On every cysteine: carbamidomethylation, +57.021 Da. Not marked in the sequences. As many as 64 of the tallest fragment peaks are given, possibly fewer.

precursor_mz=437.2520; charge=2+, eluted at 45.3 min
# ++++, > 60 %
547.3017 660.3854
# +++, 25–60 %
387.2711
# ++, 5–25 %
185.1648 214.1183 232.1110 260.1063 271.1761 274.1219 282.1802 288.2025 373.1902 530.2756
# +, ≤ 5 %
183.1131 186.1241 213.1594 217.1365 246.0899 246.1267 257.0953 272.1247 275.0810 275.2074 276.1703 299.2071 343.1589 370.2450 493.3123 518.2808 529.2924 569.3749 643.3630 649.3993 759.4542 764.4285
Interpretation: GGVLCVLR
Match confidence: 99%
Modified residues: only the fixed ones
Chemical formula: C37H68N12O10S
Theoretical neutral mass: 872.4902 Da
Mass error: -0.9 ppm
Share of listed intensity explained: 89%
Cleavages seen: 5 of 7
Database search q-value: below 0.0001
Observed mass: 872.489 Da
Order not fixed by the main ion series: L7-R8
What each peak is:
185.1648  internal VL-CO
186.1241  a3
213.1594  internal VL
214.1183  b3
232.1110  internal CV-CO
246.1267  internal LC-CO
260.1063  internal CV
271.1761  y2-NH3
274.1219  internal LC
288.2025  y2
370.2450  y3-NH3
373.1902  internal VLC
387.2711  y3
529.2924  y4-H2O
530.2756  y4-NH3
547.3017  y4
643.3630  y5-NH3
660.3854  y5
759.4542  y6

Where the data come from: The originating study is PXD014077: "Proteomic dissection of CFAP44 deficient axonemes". The sample was prepared from Leishmania mexicana MHOM/GT/2001/U1103. Conditions of this sample: strain: MHOM/GT/2001/U1103 Cas9 T7; material: flagellar skeletons (axonemes) of promastigotes; genotype: parental (Cas9 T7); extract: detergent- and salt-insoluble flagellar skeleton fraction. Protease for the digest: trypsin. Mass spectrometer Q Exactive, fragmentation HCD.